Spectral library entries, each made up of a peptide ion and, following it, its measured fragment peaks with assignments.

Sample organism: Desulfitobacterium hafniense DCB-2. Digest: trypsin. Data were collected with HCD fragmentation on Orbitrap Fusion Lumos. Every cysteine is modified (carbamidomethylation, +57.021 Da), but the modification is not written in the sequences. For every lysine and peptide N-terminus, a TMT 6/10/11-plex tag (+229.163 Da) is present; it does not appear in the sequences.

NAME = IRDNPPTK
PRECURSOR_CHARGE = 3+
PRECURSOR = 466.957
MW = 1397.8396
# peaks
110.07 <79>
173.15 <59>
175.12 <50>
178.25 <44>
186.15 <44>
230.17 <652> tag ion
250.18 <85> b2++
271.70 <342>
287.19 <46>
287.69 <140> y3++
307.70 <652> b3++
312.68 <64>
314.17 <47>
315.26 <77> a1+
333.69 <49>
336.22 <182> y4++
342.21 <95>
343.26 <134> b1+
350.72 <193>
356.21 <131> b4-NH3++
364.72 <306> b4++
376.22 <53>
376.28 <379> y1+
399.25 <58>
400.78 <48>
404.73 <41> b5-NH3++
413.25 <202> b5++
420.26 <42>
433.30 <52>
457.34 <52>
459.32 <47> y2-H2O+
461.77 <73> b6++
477.33 <430> y2+
482.33 <98> b2-NH3+
487.31 <75>
499.36 <51> b2+
513.31 <55>
516.32 <87>
521.30 <151>
525.37 <54>
530.35 <91>
556.37 <55> y3-H2O+
574.38 <999> y3+
585.35 <80>
597.36 <514> b3-NH3+
612.36 <42>
612.86 <68>
613.86 <94>
614.39 <155> b3+
620.87 <190>
621.37 <395>
622.87 <681>
666.38 <148>
671.43 <499> y4+
683.41 <138>
694.38 <79>
700.44 <103> a4+
711.40 <624> b4-NH3+
728.43 <224> b4+
785.48 <71> y5+
1072.60 <59>
1082.60 <99>
1088.62 <157>
1090.62 <149>
$$$$
Confidence: 99%

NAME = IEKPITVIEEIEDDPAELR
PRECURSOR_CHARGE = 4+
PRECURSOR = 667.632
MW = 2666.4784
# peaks
102.06 <130> imm. E
120.08 <74>
136.08 <79>
169.10 <70>
175.12 <163> y1+
178.25 <72>
197.13 <52>
215.14 <96>
230.17 <191> tag ion
241.08 <58>
243.14 <104>
259.09 <77>
288.21 <236> y2+
293.17 <56> y5++
298.14 <108> PAE internal
343.26 <69> b1+
358.16 <48> IED internal
376.28 <97>
415.28 <117> b3++
415.79 <118> b3++ isotope
472.30 <52> b2+
475.35 <66>
488.29 <78> y4+
491.23 <55>
506.36 <70>
520.35 <118> b5++
520.86 <164>
549.37 <51>
556.88 <60>
561.87 <108> b6-H2O++
562.37 <211>
570.88 <400> b6++
571.38 <533> b6++ isotope
585.34 <999> y5+
586.38 <46>
598.90 <52>
606.42 <112>
606.92 <194>
611.91 <81>
620.41 <425> b7++
620.91 <679>
657.42 <74>
675.37 <54>
676.96 <171> b8++
677.46 <325>
700.37 <85> y6+
740.46 <51>
741.48 <224> b9++
741.98 <497>
758.47 <73>
793.00 <47>
806.00 <127> b10++
806.50 <320>
807.00 <347>
815.40 <143> y7+
909.41 <73>
910.41 <114>
944.44 <187> y8+
945.44 <195> y8+ isotope
980.45 <135>
981.45 <285>
1058.53 <65>
1080.52 <119>
1151.56 <155>
$$$$
Confidence: 99%

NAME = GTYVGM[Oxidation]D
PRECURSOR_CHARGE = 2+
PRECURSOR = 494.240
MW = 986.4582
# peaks
113.07 <16>
124.04 <150>
134.05 <18> y1+
136.08 <48> imm. Y
141.07 <18>
159.08 <27>
166.05 <29>
171.04 <16>
184.11 <16>
188.04 <69>
189.05 <29>
199.07 <24>
199.11 <27>
205.07 <75> GM[Oxidation] internal
217.08 <160> y2-CH4SO+
230.17 <55> tag ion
239.07 <41>
256.10 <31>
259.20 <10> a1+
262.16 <14>
263.07 <15> y2-H2O+
263.11 <51>
264.06 <16>
274.11 <240> y3-CH4SO+
281.08 <73> y2+
287.19 <47> b1+
338.11 <21> y3+
344.22 <37>
360.25 <88> a2+
370.23 <24> b2-H2O+
373.18 <17> y4-CH4SO+
377.21 <14>
388.24 <367> b2+
397.74 <11>
398.24 <32>
430.24 <12>
462.24 <44> p-CH4SO++
479.29 <26>
505.30 <15>
507.28 <45>
513.33 <20>
514.33 <20>
523.31 <370> a3+
533.30 <49> b3-H2O+
550.33 <15>
551.31 <999> b3+
577.33 <16>
578.33 <17>
622.38 <197> a4+
650.38 <273> b4+
661.37 <10>
663.41 <25>
679.40 <28> a5+
707.40 <529> b5+
808.45 <20>
$$$$
Confidence: 99%

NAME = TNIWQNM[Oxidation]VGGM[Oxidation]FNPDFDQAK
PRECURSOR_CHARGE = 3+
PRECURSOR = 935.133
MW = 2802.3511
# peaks
120.08 <160> imm. F
159.09 <215> imm. W
178.25 <110>
178.26 <259>
185.09 <67> PD-CO internal
188.16 <54>
205.07 <59> GM[Oxidation] internal
213.09 <217> PD internal
230.17 <599> tag ion
235.11 <67>
243.11 <66> QN internal
262.09 <244> NM[Oxidation] internal
293.08 <78>
315.15 <53> WQ internal
331.22 <78> b1+
358.23 <60>
361.16 <59> NM[Oxidation]V internal
372.72 <63>
376.28 <455> y1+
417.27 <65> a2+
445.26 <430> b2+
447.32 <385> y2+
449.75 <87>
471.32 <71>
475.19 <95> PDFD internal
493.77 <68>
525.28 <47> y7++
530.35 <446> a3+
535.29 <90>
557.36 <61> y3-H2O+
558.28 <57>
558.35 <999> b3+
562.31 <51>
562.81 <52>
567.29 <103>
575.38 <410> y3+
584.40 <54>
663.42 <65>
690.40 <269> y4+
716.43 <181> a4+
744.43 <491> b4+
761.46 <72>
778.45 <60>
837.47 <362> y5+
844.49 <72> a5+
872.49 <478> b5+
881.99 <109>
916.50 <130>
952.50 <146> y6+
958.54 <96> a6+
969.51 <51> b6-NH3+
986.53 <479> b6+
1029.59 <91>
1031.54 <60> y7-H2O+
1049.55 <606> y7+
1069.57 <195> b7-CH4SO+
1100.55 <59>
1133.57 <114> b7+
1140.64 <53>
1163.60 <67> y8+
1168.64 <51> b8-CH4SO+
1232.64 <52> b8+
1282.68 <52> b10-CH4SO+
1533.80 <79>
$$$$
Confidence: 99%